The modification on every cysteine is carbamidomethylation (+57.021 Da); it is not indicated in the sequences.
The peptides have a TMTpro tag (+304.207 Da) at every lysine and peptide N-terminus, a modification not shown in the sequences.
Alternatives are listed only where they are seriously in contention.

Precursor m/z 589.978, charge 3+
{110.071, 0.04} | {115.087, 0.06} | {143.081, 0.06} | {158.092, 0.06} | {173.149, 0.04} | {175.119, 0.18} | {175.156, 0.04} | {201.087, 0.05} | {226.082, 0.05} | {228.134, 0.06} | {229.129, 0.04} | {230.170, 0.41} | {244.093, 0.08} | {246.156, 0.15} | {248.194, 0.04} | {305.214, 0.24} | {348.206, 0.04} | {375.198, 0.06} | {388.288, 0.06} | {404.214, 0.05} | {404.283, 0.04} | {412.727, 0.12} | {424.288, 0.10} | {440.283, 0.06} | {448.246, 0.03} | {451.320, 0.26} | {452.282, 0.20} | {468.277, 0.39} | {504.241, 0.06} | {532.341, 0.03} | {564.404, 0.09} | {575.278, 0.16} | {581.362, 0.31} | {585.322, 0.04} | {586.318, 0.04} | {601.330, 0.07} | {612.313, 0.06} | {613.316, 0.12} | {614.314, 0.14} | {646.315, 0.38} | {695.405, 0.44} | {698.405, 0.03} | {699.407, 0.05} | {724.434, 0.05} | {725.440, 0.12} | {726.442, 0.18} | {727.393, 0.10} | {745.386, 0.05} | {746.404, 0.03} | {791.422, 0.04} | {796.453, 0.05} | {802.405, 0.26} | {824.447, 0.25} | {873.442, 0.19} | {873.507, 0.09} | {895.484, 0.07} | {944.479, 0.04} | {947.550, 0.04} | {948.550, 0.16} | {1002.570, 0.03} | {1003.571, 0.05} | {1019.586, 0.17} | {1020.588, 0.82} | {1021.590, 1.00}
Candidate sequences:
1. YLNEAAGVAAEEAR | firm
Modifications: only the fixed ones
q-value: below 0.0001
Protein match: 5'-3' exoribonuclease 1 (XRN1, Q8IZH2)
Protein positions: 369-382
Neutral mass: 1766.912 Da
Residues whose order the peaks leave open: none
Peak identities: y1 175.119; y2 246.156; y3 375.198; y4 504.241; y5 575.278; y6 646.315; y7 745.386; y8 802.405; y9 873.442; y10 944.479; b1 468.277; b2 581.362; b3 695.405; b4 824.447; b5 895.484; y1-NH3 158.092; y2-NH3 229.129; a1 440.283; a4 796.453; int. AGV 228.134; whole tag 305.214

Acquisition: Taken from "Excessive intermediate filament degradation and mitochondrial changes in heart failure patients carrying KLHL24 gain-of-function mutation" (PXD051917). The biological material was derived from Homo sapiens. Proteins were cut into peptides with trypsin. Fragmentation was carried out by HCD, with Orbitrap Exploris 480 as the instrument.